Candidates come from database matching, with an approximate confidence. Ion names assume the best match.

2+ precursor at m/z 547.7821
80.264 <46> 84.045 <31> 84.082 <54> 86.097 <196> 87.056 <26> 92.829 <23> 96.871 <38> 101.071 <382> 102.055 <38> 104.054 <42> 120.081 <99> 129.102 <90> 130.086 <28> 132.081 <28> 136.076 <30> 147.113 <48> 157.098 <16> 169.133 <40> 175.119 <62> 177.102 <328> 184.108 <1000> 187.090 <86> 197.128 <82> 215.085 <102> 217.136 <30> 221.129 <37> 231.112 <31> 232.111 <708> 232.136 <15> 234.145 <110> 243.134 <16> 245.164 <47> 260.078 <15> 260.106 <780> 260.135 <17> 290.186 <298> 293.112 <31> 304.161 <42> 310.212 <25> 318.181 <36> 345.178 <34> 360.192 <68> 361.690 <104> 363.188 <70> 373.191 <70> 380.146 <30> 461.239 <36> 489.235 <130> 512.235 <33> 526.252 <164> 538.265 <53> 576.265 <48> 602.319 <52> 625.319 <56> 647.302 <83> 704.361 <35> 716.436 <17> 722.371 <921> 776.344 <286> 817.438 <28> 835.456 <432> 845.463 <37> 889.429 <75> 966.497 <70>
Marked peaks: y1 +K 147.11; y2 +S 234.15; y3 +E 363.19; y4 +Y 526.25; y5 +V 625.32; y6 +P 722.37; y6²⁺ 361.69; y7 +L 835.46; y8 +M 966.50; b2 +[Carbamidomethyl]-AM 260.11; b3 +L 373.19; y1-H2O 129.10; y1-NH3 130.09; y3-H2O 345.18; y5-H2O²⁺ 304.16; y6-H2O 704.36; a1 101.07; a2 232.11; internal PV-CO 169.13; internal PV 197.13; internal YE 293.11; internal LPV 310.21; internal PVY 360.19; internal YES 380.15; internal PVYE 489.24; internal PVYES 576.27; E-H2O immonium 84.05; K-NH3 immonium 84.08; L/I immonium 86.10; E immonium 102.06; M immonium 104.05; Y immonium 136.08
Peptide call: [Carbamidomethyl]-AMLPVYESK [0.80] or something else [0.20]
Observed mass: 1093.550 Da

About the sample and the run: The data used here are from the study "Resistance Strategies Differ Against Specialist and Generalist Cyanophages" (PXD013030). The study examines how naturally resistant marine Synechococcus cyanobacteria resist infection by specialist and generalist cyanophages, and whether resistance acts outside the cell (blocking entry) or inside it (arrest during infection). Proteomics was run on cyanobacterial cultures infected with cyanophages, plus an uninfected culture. Conditions of this sample: organism: Synechococcus; treatment: cyanophage infection. Digest: trypsin. Note that the data were acquired on Q Exactive with HCD fragmentation.